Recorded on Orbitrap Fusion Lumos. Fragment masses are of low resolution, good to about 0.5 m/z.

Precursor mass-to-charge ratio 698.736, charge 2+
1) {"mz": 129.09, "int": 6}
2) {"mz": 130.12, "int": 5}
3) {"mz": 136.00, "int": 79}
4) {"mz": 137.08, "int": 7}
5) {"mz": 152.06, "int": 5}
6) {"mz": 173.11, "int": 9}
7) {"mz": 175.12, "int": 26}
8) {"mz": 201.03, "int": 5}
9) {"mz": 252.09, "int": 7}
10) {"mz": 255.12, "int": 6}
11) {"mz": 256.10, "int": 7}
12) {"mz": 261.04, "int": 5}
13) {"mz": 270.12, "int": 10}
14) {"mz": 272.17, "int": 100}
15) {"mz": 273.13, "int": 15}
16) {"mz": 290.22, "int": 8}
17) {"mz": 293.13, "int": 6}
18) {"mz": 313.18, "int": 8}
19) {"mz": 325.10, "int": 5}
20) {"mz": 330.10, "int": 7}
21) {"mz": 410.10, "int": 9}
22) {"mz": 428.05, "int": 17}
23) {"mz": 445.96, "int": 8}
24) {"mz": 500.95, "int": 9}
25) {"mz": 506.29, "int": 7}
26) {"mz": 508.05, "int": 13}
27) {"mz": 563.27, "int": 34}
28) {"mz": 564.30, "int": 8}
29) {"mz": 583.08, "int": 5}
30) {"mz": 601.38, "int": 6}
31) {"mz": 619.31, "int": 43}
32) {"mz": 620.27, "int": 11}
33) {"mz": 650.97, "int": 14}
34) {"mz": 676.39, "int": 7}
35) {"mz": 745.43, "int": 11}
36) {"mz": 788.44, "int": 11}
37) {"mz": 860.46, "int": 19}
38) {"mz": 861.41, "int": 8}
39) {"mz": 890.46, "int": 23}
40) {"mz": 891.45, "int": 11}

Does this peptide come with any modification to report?
Yes; phosphorylation on S3 and phosphorylation on S6.

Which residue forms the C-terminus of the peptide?
It is arginine (R).

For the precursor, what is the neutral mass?
1395.457 Da, calculated as (m/z − 1.00728) × 2.

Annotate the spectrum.
175.12 is y1 +R | 290.22 is y2 +D | 506.29 is y4 +SE | 563.27 is y5 +G | 676.39 is y6 +L | 201.03 is b2 +AE | 272.17 is y2-H2O | 745.43 is y7-H3PO4 | 860.46 is y8-H3PO4 | 270.12 is b3-H3PO4 | 173.11 is a2 | 564.30 is y5 iso1 | 861.41 is y8-H3PO4 iso1

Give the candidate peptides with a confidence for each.
AES[+79.9663]ADS[+79.9663]LGSEDR
Confidence: 99%

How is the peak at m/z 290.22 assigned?
The signal at m/z 290.22 is annotated y2: the last 2 residues (DR), charge 1+.

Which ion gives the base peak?
m/z 272.17, ion y2-H2O, the last 2 residues (DR), charge 1+ after loss of water.

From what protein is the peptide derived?
Anillin (Anln, Q8K298), residues 651 to 662.